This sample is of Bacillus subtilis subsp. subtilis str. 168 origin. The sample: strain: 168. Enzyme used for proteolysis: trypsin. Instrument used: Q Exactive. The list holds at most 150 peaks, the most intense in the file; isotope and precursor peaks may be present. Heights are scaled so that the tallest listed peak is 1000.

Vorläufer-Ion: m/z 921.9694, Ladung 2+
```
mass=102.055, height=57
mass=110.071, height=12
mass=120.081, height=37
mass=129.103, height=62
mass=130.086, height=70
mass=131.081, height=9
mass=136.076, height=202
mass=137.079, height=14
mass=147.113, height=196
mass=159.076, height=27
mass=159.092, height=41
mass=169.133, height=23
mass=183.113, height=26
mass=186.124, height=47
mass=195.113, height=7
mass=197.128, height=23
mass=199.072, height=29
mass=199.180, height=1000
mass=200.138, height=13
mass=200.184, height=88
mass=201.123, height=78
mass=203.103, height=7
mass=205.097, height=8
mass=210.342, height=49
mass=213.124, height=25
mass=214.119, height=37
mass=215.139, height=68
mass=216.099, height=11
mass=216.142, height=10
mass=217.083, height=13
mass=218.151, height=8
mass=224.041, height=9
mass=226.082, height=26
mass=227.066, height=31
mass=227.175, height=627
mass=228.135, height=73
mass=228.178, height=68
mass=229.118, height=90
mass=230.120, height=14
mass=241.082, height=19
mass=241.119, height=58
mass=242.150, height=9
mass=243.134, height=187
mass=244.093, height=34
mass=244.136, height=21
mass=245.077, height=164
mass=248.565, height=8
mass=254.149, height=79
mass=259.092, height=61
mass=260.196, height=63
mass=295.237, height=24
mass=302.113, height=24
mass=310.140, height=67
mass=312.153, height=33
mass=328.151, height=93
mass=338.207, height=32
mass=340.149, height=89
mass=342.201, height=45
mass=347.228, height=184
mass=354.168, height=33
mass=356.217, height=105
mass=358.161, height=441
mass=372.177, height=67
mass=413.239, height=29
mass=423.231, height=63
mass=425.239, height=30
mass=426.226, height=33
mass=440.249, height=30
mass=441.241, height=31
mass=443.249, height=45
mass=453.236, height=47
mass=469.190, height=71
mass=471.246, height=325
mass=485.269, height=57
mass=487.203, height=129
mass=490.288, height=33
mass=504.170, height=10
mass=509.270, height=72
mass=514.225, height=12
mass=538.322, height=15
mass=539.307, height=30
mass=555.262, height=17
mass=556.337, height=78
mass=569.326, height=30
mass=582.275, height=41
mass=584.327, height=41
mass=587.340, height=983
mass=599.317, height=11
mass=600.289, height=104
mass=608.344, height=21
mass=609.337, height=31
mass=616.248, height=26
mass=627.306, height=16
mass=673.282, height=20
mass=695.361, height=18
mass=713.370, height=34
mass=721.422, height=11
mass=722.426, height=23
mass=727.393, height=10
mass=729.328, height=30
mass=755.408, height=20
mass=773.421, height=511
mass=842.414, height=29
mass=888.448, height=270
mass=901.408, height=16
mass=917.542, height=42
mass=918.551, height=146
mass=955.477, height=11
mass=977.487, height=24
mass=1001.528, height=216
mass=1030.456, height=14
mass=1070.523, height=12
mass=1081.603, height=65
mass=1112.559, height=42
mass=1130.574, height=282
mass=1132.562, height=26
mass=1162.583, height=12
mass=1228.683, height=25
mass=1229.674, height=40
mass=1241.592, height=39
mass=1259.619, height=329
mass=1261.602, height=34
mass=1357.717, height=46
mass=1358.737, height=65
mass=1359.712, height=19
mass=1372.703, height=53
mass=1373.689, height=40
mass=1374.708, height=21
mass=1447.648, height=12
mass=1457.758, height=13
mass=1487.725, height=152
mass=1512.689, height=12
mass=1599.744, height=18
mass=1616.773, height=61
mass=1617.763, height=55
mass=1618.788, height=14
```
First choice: LLEDLEELDWPE(+14.02)SIK
ID confidence: fairly confident, 90%
Mods: methylation on E12; Matched intensity: 77%; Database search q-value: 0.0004; Protein match: Leucine--tRNA ligase (leuS, P36430)
Peak annotations:
E immonium	102.055
y1-H2O+	129.103
y1-NH3+	130.086
y1+	147.113
W immonium	159.092
internal-SI-H2O	183.113
a2+	199.180
a2+ iso1	200.184
internal-SI	201.123
internal-PE(+14.02)-CO	213.124
internal-LE-CO	215.139
internal-LE-CO iso1	216.142
internal-ED-CO	217.083
internal-ED-H2O	227.066
b2+	227.175
b2+ iso1	228.178
internal-DL	229.118
internal-DL iso1	230.120
internal-EE-H2O	241.082
internal-PE(+14.02)	241.119
internal-LE	243.134
internal-LE iso1	244.136
internal-ED	245.077
internal-EE	259.092
y2+	260.196
internal-DW	302.113
internal-PE(+14.02)S-H2O	310.140
internal-PE(+14.02)S	328.151
b3-H2O+	338.207
internal-LED-H2O	340.149
y3+	347.228
internal-LEE-H2O	354.168
b3+	356.217
internal-LED	358.161
internal-LEE	372.177
a4+	443.249
b4-H2O+	453.236
b4+	471.246
internal-EDLE	487.203
y4+	490.288
a5+	556.337
y5-H2O+	569.326
b5+	584.327
y5+	587.340
b6-H2O+	695.361
b6+	713.370
y6-H2O+	755.408
y6+	773.421
b7+	842.414
y7+	888.448
y8+	1001.528
b9+	1070.523
y9-H2O+	1112.559
y9+	1130.574
y10-H2O+	1241.592
y10+	1259.619
y11+	1372.703
y12+	1487.725
y13-NH3+	1599.744
y13+	1616.773
y13+ iso1	1617.763